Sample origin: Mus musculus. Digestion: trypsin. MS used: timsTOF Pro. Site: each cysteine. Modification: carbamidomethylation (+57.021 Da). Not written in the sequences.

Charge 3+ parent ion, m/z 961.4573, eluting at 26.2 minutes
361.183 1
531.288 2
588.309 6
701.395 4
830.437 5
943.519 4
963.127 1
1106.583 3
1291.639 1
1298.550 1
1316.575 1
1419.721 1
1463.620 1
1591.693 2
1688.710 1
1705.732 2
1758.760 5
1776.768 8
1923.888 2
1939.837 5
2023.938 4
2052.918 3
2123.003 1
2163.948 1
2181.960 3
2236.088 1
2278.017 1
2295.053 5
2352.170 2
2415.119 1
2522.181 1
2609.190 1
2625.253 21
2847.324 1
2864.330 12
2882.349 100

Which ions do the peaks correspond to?
361.183 (y3 +GER); 531.288 (y5 +GL); 588.309 (y6 +G); 701.395 (y7 +L); 830.437 (y8 +E); 943.519 (y9 +L); 1106.583 (y10 +Y); 1419.721 (y13 +QNA); 2415.119 (y21); 2625.253 (y23 +PL); 1316.575 (b11); 1591.693 (b13 +FQ); 1705.732 (b14 +N); 1776.768 (b15 +A); 1939.837 (b16 +Y); 2052.918 (b17 +L); 2181.960 (b18 +E); 2295.053 (b19 +L); 2522.181 (b22 +GGL); 2236.088 (y20-CH4SO); 1298.550 (b11-H2O); 1688.710 (b14-NH3); 1758.760 (b15-H2O); 2163.948 (b18-H2O); 2278.017 (b19-NH3); 2882.349 (precursor)

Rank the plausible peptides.
  EQPLDEEM(ox)KEAFQNAYLELGGLGER [99%]